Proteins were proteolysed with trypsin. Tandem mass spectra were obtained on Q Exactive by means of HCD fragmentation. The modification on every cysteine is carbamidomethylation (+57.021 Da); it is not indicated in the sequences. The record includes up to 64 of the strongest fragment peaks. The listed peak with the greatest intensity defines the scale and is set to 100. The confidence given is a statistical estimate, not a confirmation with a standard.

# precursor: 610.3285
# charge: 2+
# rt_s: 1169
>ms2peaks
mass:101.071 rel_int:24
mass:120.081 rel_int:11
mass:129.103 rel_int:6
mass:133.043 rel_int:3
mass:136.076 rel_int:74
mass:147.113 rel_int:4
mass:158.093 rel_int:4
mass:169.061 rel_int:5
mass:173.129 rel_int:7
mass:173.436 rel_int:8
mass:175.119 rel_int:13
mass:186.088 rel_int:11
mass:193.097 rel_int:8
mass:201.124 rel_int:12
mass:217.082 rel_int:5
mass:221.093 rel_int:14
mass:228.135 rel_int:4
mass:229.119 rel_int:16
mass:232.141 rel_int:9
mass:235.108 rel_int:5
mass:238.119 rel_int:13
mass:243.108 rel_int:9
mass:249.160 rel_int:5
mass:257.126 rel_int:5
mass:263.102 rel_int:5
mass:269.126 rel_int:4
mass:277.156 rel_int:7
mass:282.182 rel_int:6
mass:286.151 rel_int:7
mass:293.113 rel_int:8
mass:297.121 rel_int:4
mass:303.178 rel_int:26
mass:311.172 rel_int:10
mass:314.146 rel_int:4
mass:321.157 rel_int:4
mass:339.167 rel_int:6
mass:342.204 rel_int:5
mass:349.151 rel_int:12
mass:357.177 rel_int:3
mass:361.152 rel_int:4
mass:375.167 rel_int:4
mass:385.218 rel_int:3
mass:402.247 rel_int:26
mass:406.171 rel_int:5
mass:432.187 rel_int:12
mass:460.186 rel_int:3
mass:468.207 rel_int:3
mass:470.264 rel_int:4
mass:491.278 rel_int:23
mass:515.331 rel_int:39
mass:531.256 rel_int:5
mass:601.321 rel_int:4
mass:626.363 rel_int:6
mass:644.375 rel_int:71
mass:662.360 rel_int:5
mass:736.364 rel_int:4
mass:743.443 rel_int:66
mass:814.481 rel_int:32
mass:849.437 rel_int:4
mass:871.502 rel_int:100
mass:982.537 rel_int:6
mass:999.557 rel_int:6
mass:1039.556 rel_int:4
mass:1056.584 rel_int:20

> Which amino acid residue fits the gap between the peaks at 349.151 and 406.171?
The difference is 57.020, which corresponds to glycine (G), residue mass 57.021.

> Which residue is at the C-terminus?
That is arginine (R).

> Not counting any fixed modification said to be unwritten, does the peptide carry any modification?
No, nothing to report.

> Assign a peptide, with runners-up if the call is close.
YGQGAVELVAGR
Match confidence: 0.99
Runners-up: nothing close

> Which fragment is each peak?
175.119 is y1, 232.141 is y2, 303.178 is y3, 402.247 is y4, 515.331 is y5, 644.375 is y6, 743.443 is y7, 814.481 is y8, 871.502 is y9, 999.557 is y10, 1056.584 is y11, 221.093 is b2, 349.151 is b3, 406.171 is b4, 158.093 is y1-NH3, 286.151 is y3-NH3, 385.218 is y4-NH3, 626.363 is y6-H2O, 982.537 is y10-NH3, 491.278 is y10-H2O 2+, 1039.556 is y11-NH3, 460.186 is b5-NH3, 193.097 is a2, 321.157 is a3, 601.321 is precursor-H2O 2+, 186.088 is internal GQ, 201.124 is internal VE-CO, 228.135 is internal GAV, 229.119 is internal VE, 243.108 is internal GQG, 257.126 is internal QGA, 314.146 is internal GQGA, 342.204 is internal VEL, 357.177 is internal GAVE, 101.071 is immonium Q, 136.076 is immonium Y

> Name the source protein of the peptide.
Protein TEEBE (TEB, O22940), residues 256 to 267; the same sequence is also encoded elsewhere (other genes: 3).

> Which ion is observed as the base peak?
You are looking at y9 at m/z 871.502, which corresponds to the last 9 residues (GAVELVAGR), charge 1+.

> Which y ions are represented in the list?
y1, y2, y3, y4, y5, y6, y7, y8, y9, y10 and y11.

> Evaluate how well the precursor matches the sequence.
Since the calculated m/z is 610.3251, the error works out to +5.5 ppm.